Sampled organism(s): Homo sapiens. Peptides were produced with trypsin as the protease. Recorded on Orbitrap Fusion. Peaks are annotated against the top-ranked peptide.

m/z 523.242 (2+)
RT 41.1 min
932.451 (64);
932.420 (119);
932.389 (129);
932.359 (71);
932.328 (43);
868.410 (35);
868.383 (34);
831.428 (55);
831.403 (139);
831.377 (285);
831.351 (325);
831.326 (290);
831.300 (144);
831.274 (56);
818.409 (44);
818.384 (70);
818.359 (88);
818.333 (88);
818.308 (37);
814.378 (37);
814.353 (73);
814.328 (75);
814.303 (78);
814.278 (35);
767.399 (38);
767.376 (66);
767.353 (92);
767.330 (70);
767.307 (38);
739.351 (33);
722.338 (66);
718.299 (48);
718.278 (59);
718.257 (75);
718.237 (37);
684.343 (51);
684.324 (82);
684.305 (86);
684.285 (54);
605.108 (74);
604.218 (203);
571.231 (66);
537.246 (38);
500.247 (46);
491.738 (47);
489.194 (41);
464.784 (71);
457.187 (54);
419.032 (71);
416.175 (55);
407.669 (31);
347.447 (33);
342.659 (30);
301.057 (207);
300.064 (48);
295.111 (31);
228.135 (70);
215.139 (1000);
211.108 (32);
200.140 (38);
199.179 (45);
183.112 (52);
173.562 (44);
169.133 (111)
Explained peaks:
215.139: y2+
818.359: y7+
932.389: y8+
228.135: b2+
537.246: b5+
684.305: b6+
342.659: b6++
831.351: b7+
416.175: b7++
211.108: b2-NH3+
767.353: b7-CH4SO+
814.328: b7-NH3+
407.669: b7-NH3++
200.140: a2+
457.187: int DGHF
489.194: int GHFM(ox)
Top candidate: LNDGHFM(ox)PV
Certainty: 0.98
Modified residues: oxidation on M7
Chemical formula: C46H68N12O14S
Calculated mass: 1044.4699 Da
Share of listed intensity explained: 37%
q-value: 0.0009
Observed mass: 1044.469 Da